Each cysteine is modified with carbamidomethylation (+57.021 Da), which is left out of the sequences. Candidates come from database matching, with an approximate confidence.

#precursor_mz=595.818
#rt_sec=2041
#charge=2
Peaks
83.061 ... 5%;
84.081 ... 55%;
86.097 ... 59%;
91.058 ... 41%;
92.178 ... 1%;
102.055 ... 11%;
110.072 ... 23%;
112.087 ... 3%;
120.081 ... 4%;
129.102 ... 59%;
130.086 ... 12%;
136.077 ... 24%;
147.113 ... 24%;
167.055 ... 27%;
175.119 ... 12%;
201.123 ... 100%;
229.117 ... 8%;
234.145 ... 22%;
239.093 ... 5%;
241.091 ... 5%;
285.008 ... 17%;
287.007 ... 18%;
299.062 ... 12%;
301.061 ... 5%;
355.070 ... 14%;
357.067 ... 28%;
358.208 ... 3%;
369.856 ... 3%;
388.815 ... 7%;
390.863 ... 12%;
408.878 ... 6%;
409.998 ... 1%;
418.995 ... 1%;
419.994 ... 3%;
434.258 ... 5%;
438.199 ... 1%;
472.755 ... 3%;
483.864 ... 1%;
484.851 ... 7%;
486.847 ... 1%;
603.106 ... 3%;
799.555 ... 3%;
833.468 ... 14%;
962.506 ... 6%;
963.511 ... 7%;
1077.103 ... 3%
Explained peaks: y1 +K = 147.11 | y2 +S = 234.15 | y4 +SL = 434.26 | y8 = 833.47 | y9 +E = 962.51 | b2 +DI = 229.12 | y1-H2O = 129.10 | y1-NH3 = 130.09 | y9-H2O^2 = 472.76 | a2 = 201.12 | Imm-K-NH3 = 84.08 | Imm-L/I = 86.10 | Imm-E = 102.06 | y9 M+1 = 963.51
Proposed peptide: DIEGKDVSLSK
P(correct): 0.98
Modified residues: none; Calculated monoisotopic mass: 1189.6190 Da; Bond coverage: 5 of 10; Protein: Probable glutathione peroxidase 3, mitochondrial (GPX3, O22850); Position in protein: 55-65

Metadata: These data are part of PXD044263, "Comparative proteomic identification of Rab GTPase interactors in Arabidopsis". Species sampled: Arabidopsis thaliana. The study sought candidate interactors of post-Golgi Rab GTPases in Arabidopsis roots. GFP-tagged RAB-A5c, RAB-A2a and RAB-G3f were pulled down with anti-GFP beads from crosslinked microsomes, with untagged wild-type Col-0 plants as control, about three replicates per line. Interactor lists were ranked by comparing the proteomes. Sample details: strain: Col-0; material: roots; treatment: naphthyl acetic acid; dose: 5 µM; time: 3 days after treatment (17 days growth); medium: 0.3x Murashige and Skoog, 1% sucrose, liquid; extract: anti-GFP co-immunoprecipitation of crosslinked microsomes. Proteolytic enzyme: trypsin. MS/MS acquired on Q Exactive.